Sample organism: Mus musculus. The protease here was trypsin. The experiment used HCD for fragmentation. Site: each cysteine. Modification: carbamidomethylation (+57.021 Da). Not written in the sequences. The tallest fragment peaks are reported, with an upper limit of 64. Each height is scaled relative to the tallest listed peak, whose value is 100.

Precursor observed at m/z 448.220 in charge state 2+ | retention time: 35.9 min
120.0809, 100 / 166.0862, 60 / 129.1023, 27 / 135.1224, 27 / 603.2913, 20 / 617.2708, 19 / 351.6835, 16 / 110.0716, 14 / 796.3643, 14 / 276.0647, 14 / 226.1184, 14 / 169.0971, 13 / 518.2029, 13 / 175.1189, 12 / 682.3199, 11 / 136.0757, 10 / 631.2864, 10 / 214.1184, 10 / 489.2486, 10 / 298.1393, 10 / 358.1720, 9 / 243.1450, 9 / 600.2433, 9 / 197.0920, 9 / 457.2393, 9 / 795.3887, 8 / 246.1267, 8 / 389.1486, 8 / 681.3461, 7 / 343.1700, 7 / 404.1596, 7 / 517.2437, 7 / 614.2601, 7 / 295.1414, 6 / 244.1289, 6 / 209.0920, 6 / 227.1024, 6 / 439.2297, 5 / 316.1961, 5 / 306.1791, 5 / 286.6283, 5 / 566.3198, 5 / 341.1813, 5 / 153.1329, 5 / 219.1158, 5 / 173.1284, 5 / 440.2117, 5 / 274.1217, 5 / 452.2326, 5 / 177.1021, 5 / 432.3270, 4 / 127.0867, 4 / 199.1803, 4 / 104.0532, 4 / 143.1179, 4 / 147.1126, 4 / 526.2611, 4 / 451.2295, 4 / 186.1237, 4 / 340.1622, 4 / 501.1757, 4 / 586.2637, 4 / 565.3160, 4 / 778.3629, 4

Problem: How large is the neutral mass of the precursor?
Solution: 894.425 Da, obtained as 2 × (m/z − 1.00728).

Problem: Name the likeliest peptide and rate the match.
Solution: VNKDCIF (confidence 98%)

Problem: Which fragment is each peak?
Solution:
imm(F) 120.08
y1 166.09
a2 186.12
b2-NH3 197.09
b2 214.12
internal NKD 358.17
internal DCI 389.15
internal KDC 404.16
b4-H2O 439.23
b4-NH3 440.21
b4 457.24
internal KDCI 517.24
internal NKDC 518.20
b5-NH3 600.24
b5 617.27
y5 682.32
y6 796.36